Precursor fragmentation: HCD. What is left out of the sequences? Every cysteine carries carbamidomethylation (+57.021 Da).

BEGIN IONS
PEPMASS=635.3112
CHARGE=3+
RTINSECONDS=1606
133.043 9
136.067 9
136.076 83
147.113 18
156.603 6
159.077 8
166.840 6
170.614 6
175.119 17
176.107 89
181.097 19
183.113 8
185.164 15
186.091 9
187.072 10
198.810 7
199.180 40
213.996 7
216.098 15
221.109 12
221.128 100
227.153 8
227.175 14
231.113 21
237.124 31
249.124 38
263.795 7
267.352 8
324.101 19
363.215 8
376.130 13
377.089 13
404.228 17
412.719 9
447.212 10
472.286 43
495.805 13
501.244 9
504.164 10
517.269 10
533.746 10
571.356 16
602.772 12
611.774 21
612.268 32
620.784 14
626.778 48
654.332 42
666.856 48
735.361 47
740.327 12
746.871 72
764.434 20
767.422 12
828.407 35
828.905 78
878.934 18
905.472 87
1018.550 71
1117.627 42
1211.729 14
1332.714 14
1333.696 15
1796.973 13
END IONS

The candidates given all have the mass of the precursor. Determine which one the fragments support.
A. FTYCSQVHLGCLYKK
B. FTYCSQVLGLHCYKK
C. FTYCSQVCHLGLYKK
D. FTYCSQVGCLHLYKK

The peptide is FTYCSQVLGLHCYKK (B).

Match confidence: confident
Interpreted peaks: {"Imm-C(cam)": 133.043, "Imm-Y": 136.076, "y1": 147.113, "int. SQ": 216.098, "a2": 221.128, "b2-H2O": 231.113, "b2": 249.124, "int. YC": 324.101, "int. CSQ": 376.130, "y11^2": 666.856, "y5": 735.361, "y12^2": 746.871, "y13^2": 828.407, "y14^2": 878.934, "y7": 905.472, "y8": 1018.550, "y9": 1117.627, "y11": 1332.714}